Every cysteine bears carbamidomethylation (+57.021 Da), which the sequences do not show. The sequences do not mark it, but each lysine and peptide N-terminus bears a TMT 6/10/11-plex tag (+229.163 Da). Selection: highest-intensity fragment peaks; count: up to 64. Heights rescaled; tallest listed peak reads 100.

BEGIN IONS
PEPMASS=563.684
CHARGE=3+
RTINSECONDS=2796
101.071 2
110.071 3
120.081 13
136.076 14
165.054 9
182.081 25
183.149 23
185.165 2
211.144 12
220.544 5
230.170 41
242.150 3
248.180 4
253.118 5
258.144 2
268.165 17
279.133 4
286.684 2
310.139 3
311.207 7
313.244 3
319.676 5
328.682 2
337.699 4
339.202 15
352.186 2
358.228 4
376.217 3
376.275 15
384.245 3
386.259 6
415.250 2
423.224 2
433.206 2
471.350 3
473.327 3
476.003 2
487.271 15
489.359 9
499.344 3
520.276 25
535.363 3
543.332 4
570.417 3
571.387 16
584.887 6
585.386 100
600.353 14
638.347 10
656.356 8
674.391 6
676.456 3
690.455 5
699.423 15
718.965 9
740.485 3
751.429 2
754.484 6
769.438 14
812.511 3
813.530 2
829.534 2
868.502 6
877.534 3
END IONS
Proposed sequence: QEIVIKPLGAY (99%)
Modifications: only the fixed ones; Molecular formula: C74[13C]8H135N15[15N]2O20; Calculated monoisotopic mass: 1688.0278 Da; Share of listed intensity explained: 65%; Backbone bonds with an ion: 10 of 10; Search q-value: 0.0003; Organism: Oceanidesulfovibrio marinus; Neutral mass: 1688.030 Da; Peptide ends: one end was not made by the enzyme; Order not fixed by the main ion series: none
Peak labels: imm(Q) at 101.071, imm(Y) at 136.076, y1+ at 182.081, PL-CO internal at 183.149, PL internal at 211.144, whole tag at 230.170, LGA internal at 242.150, y2+ at 253.118, PLG internal at 268.165, y3+ at 310.139, PLGA internal at 339.202, b1+ at 358.228, y4+ at 423.224, IK internal at 471.350, b2+ at 487.271, y5+ at 520.276, VIK internal at 570.417, b6++ at 585.386, b3+ at 600.353, b8++ at 690.455, b4+ at 699.423, b9++ at 718.965, b10++ at 754.484, b5+ at 812.511, y6+ at 877.534

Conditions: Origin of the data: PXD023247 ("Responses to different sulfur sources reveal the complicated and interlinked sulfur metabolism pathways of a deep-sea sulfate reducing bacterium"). The material is from Oceanidesulfovibrio marinus. The enzyme used for digestion was trypsin. The peptide ions were fragmented by HCD; the mass spectrometer was Q Exactive Plus.